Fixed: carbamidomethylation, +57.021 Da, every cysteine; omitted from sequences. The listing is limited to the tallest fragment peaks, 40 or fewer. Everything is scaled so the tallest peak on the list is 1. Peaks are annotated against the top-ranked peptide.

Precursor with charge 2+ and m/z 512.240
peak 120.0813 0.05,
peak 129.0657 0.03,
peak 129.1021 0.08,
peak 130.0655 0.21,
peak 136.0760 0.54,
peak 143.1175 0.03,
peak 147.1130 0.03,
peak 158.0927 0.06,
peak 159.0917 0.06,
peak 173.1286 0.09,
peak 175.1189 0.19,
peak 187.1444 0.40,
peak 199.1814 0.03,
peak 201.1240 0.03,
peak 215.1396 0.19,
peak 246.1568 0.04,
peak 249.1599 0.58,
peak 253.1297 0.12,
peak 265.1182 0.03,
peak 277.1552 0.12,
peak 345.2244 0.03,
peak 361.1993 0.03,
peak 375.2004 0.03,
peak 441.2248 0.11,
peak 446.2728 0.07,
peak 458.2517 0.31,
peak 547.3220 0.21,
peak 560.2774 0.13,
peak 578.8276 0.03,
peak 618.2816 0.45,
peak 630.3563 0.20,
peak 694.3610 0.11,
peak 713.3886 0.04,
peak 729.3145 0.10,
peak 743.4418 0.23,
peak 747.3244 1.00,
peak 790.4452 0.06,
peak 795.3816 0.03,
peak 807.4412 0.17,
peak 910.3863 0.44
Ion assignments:
m/z 175.1189: y1 +R
m/z 361.1993: y2 +W
m/z 458.2517: y3 +P
m/z 618.2816: y4 +C
m/z 747.3244: y5 +E
m/z 910.3863: y6 +Y
m/z 277.1552: b2 +LY
m/z 158.0927: y1-NH3
m/z 441.2248: y3-NH3
m/z 729.3145: y5-H2O
m/z 249.1599: a2
m/z 136.0760: imm(Y)
m/z 159.0917: imm(W)
Interpretation: LYECPWR 99%
Monoisotopic mass: 1022.4644 Da; Cleavages seen: 6 of 6

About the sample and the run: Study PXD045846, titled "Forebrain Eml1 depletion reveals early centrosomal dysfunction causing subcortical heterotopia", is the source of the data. The sample was obtained from Mus musculus. Cleaved with trypsin. Instrument: Q Exactive; fragmentation: HCD.